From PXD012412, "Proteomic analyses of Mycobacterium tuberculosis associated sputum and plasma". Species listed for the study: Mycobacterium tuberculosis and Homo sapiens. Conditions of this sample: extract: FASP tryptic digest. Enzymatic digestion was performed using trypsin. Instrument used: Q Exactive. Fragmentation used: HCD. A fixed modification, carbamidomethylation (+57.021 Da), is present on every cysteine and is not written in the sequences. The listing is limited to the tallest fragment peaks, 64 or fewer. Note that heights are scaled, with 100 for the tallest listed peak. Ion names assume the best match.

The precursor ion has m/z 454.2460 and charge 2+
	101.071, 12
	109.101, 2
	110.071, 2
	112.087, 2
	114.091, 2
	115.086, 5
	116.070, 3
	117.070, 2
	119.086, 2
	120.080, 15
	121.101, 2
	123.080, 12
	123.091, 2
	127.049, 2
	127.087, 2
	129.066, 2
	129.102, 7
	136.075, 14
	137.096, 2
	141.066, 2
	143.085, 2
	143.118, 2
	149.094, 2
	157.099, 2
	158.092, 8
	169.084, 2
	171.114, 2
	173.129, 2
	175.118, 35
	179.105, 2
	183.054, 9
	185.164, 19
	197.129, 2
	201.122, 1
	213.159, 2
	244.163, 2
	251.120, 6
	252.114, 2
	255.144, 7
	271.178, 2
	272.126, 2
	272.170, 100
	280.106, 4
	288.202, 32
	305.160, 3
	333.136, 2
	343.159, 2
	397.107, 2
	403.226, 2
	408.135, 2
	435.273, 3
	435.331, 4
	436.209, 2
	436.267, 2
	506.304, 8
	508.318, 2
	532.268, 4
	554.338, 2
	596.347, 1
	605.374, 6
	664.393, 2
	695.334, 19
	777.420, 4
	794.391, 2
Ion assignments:
- 175.118: y1
- 288.202: y2
- 403.226: y3
- 532.268: y4
- 695.334: y5
- 794.391: y6
- 213.159: b2
- 158.092: y1-17
- 271.178: y2-17
- 185.164: a2
- 408.135: int(YED)
- 112.087: immonium R-17
- 136.075: immonium Y
Candidate: LVYEDLR (confidence 0.99)
Formula: C41H66N10O13 | Mass error: -4.0 ppm | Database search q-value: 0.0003 | Protein's organism: Homo sapiens | Order not shown by the fragments: none